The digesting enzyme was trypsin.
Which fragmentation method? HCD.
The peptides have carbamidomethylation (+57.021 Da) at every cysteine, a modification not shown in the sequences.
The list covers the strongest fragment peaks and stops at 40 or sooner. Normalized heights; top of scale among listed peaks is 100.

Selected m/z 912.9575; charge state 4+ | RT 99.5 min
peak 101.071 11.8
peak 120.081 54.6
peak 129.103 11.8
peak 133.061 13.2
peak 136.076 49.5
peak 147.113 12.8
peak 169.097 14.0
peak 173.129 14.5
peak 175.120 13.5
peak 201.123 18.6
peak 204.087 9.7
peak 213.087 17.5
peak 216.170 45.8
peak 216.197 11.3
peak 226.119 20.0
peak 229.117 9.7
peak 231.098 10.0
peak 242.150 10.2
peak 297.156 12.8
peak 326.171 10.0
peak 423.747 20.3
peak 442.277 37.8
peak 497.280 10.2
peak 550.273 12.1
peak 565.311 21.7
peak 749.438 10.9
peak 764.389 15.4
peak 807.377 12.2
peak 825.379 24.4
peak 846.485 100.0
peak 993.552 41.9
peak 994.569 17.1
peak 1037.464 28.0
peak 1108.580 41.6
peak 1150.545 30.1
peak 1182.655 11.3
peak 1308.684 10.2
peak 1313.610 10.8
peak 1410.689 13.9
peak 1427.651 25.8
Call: HNIGQTSSPDIYNPQAGSVTTATSLDFPALSW[Trp->Kynurenin]LR (uncertain)
Peak annotations: 846.485 (y7); 120.081 (immonium F); 136.076 (immonium Y); 993.552 (y8); 1108.580 (y9); 1150.545 (b11); 1037.464 (b10); 1427.651 (b13); 825.379 (b8); 565.311 (y4); 423.747 (y7++); 226.119 (int PQ); 201.123 (int VT); 213.087 (int PD); 173.129 (int VT-CO); 169.097 (int PA); 175.120 (y1); 297.156 (int PQA); 807.377 (b8-H2O); 550.273 (b5); 101.071 (immonium Q); 749.438 (y6); 1313.610 (b12); 1308.684 (y11); 497.280 (y8++); 326.171 (int PDI); 229.117 (int DI)